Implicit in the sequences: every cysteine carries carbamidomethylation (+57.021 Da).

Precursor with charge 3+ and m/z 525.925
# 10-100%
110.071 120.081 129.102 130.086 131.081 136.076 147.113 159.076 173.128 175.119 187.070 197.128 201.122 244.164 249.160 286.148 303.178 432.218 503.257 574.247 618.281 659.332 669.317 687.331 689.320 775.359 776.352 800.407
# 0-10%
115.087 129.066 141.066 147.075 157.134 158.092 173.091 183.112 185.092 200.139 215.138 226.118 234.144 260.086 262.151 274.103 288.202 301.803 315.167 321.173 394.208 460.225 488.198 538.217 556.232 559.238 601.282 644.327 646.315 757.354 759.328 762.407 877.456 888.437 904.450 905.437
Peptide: KADGSDLISADAEQR (high)
Mods: none
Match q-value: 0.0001
Order not shown by the fragments: K1-A2, G4-D6
What each peak is:
- internal-SA-CO, 131.081
- internal-SA-H2O, 141.066
- y1-NH3+, 158.092
- internal-SA, 159.076
- internal-IS-CO, 173.128
- y1+, 175.119
- b2-NH3+, 183.112
- internal-AD, 187.070
- b2+, 200.139
- internal-IS, 201.122
- internal-DGS, 260.086
- internal-SAD, 274.103
- y2-NH3+, 286.148
- y2+, 303.178
- b3+, 315.167
- y3+, 432.218
- y4+, 503.257
- b6-H2O+, 556.232
- b6+, 574.247
- y5+, 618.281
- a7+, 659.332
- b7-H2O+, 669.317
- b7+, 687.331
- y6+, 689.320
- y7-NH3+, 759.328
- y7+, 776.352
- b8+, 800.407

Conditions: The study covers Bos taurus and Mus musculus. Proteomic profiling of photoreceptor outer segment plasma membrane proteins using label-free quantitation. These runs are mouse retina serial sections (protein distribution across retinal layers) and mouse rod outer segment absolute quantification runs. Experimental condition: material: retina serial section; section number: 6. Peptides were produced with trypsin as the protease. Fragmentation: HCD; instrument: Q Exactive HF.